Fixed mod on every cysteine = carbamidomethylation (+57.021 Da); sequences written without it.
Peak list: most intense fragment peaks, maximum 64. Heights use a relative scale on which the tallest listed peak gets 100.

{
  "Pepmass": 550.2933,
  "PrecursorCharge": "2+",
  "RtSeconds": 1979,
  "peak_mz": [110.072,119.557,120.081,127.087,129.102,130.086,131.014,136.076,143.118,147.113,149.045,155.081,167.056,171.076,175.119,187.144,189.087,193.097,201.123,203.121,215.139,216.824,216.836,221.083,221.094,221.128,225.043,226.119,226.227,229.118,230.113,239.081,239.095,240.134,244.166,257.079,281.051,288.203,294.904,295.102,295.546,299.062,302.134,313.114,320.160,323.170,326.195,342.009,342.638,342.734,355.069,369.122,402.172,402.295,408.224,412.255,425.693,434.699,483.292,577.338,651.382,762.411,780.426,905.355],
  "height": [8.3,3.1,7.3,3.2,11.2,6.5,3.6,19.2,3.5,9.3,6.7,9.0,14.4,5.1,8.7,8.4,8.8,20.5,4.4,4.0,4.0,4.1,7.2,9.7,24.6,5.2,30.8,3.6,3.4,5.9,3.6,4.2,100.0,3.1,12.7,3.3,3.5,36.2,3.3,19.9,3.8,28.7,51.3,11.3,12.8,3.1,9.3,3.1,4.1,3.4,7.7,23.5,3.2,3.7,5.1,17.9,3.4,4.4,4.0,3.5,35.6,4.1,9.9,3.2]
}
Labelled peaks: y1-H2O+ 129.102; y1-NH3+ 130.086; immonium Y 136.076; y1+ 147.113; a2+ 193.097; b2+ 221.094; internal PAA 240.134; y2+ 244.166; b3+ 320.160; y7++ 326.195; internal PAAPA 408.224; y4+ 412.255; y5+ 483.292; y7+ 651.382; y8-H2O+ 762.411; y8+ 780.426
Peptide call: GYVEPAAPAPK [99%]
Modifications: none
Precursor error: +1.0 ppm
Share of listed intensity explained: 29%
Source protein: Glutathione reductase (A0A0F7SQZ4)

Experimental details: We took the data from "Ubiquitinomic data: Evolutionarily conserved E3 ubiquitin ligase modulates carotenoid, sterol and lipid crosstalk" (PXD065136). organism=Phaffia rhodozyma. Sample conditions: strain: CBS 6938; genotype: wild type; material: cells; time: 12 h culture; extract: K-ε-GG ubiquitin remnant peptide enrichment. Protease: trypsin. MS2 spectra: HCD, acquired on Q Exactive HF-X.